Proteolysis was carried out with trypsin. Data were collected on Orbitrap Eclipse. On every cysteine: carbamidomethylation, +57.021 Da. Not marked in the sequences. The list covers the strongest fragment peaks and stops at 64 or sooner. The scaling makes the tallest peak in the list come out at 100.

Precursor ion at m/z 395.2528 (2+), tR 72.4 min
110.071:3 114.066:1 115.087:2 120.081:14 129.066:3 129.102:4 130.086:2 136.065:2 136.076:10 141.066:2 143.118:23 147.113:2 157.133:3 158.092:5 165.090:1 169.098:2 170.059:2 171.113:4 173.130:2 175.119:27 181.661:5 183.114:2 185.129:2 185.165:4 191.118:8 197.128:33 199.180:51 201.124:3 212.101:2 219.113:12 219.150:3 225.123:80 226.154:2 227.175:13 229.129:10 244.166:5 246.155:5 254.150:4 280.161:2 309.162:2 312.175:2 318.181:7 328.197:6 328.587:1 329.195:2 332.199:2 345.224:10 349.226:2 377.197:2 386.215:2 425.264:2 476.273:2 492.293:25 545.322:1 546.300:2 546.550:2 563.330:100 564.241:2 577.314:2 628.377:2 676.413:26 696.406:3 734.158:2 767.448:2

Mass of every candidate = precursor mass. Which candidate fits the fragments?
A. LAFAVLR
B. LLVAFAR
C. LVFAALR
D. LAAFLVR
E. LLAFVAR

The answer is E. Series b and y, matched ions: 4 for A, 5 for B, 2 for C, 3 for D and 7 for E.

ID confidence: 99%
Identified fragments: {"imm F": 120.081, "VA-CO internal": 143.118, "LA-CO internal": 157.133, "y1-NH3": 158.092, "VA internal": 171.113, "y1": 175.119, "LA internal": 185.129, "AF-CO internal": 191.118, "a2": 199.180, "AF internal": 219.113, "b2": 227.175, "y2-NH3": 229.129, "y2": 246.155, "AFV internal": 318.181, "y3-NH3": 328.197, "LAF internal": 332.199, "y3": 345.224, "y4": 492.293, "y5-NH3": 546.300, "y5": 563.330, "y6": 676.413}